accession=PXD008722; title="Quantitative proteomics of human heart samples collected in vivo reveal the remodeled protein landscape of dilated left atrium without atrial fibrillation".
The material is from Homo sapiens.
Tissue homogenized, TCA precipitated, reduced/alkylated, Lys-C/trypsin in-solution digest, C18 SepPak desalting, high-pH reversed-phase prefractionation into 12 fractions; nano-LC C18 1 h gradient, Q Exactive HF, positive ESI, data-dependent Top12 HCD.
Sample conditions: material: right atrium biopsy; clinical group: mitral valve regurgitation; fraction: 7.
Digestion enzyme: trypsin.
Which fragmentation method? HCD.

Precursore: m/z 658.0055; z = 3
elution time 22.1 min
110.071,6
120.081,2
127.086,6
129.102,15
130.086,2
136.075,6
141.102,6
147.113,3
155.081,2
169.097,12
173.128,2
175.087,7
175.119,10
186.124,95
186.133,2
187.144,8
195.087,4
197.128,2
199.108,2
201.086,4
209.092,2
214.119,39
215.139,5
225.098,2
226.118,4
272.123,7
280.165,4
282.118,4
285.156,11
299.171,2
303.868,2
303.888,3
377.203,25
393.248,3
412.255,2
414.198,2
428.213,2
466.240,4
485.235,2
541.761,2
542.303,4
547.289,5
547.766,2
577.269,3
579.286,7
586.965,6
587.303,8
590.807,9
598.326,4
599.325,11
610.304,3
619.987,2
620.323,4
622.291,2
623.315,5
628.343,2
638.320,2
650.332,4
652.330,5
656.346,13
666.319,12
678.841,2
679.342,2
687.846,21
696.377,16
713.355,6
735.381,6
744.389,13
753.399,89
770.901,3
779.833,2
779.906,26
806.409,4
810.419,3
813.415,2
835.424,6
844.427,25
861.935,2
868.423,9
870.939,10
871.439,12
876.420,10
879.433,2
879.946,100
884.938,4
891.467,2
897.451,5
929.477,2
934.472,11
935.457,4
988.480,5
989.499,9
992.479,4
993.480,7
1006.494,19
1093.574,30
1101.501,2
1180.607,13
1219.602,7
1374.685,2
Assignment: NVAEALGHSPKDPGGGGGPVR - secure, 99%
Modified residues: none
Elemental formula: C83H134N28O28
Theoretical neutral mass: 1970.9922 Da
Backbone bonds with an ion: 15 of 20
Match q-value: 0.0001
From protein: Interferon regulatory factor 2-binding protein 1 (IRF2BP1, Q8IU81)
Organism: Homo sapiens
Observed mass: 1970.995 Da
Residues whose order the peaks leave open: G7-H8, P10-K11, P19-V20
Identified fragments: 879.95: y19++; 186.12: y3++; 753.40: y9; 214.12: b2; 1093.57: y12; 779.91: y17++; 377.20: y9++; 844.43: y18++; 687.85: y15++; 744.39: y16++; 656.35: y8; 1180.61: y13; 871.44: y19-NH3++; 285.16: b3; 599.33: y7; 870.94: y19-H2O++; 175.12: y1; 590.81: y13++; 868.42: y10; 587.30: y19+++ iso1; 272.12: int AEA; 1219.60: b12; 835.42: y18-H2O++; 110.07: immonium H; 586.97: y19+++; 127.09: int PG-CO; 735.38: y16-H2O++; 652.33: prec-NH3+++; 547.29: y12++; 201.09: int AE; 542.30: y6; 620.32: y20+++ iso1; 282.12: int GHS; 195.09: int GH; 610.30: b12++; 770.90: y17-H2O++; 485.24: b5; 197.13: int PV; 225.10: int HS; 414.20: b4; 428.21: int SPKD; 619.99: y20+++; 155.08: int PG; 929.48: y20++; 1374.69: y15; 879.43: b9